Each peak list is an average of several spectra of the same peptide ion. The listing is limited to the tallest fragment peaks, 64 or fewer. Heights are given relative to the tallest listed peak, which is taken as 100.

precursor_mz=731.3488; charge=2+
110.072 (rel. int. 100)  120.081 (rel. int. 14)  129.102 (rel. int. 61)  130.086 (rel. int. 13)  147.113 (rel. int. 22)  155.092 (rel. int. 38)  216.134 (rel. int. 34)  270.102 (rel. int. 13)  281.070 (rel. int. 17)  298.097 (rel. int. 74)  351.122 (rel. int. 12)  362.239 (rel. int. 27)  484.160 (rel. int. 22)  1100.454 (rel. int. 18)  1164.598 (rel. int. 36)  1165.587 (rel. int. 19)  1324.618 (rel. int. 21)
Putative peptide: HC[Carbamidomethyl]ADAGANGFVSKK
Est. probability: 90%
Formula: C61H96N20O20S; Share of listed intensity explained: 90%; Bond coverage: 5 of 13; Protein: DNA-binding transcriptional activator EvgA (evgA, P0ACZ4); Taxon: Escherichia coli; Order taken from the database: A3-D4, A5-V11, S12-K13
Ions assigned:
110.072 (rel. int. 100) [imm(H)]  120.081 (rel. int. 14) [imm(F)]  129.102 (rel. int. 61) [y1-H2O]  130.086 (rel. int. 13) [y1-NH3]  147.113 (rel. int. 22) [y1]  155.092 (rel. int. 38) [?]  216.134 (rel. int. 34) [internal SK]  270.102 (rel. int. 13) [a2]  281.070 (rel. int. 17) [?]  298.097 (rel. int. 74) [b2]  351.122 (rel. int. 12) [b3-H2O]  362.239 (rel. int. 27) [y3]  484.160 (rel. int. 22) [b4]  1100.454 (rel. int. 18) [b11]  1164.598 (rel. int. 36) [y12]  1165.587 (rel. int. 19) [y12 13C]  1324.618 (rel. int. 21) [y13]

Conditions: Species sampled: Escherichia coli. How were the ions fragmented? By HCD.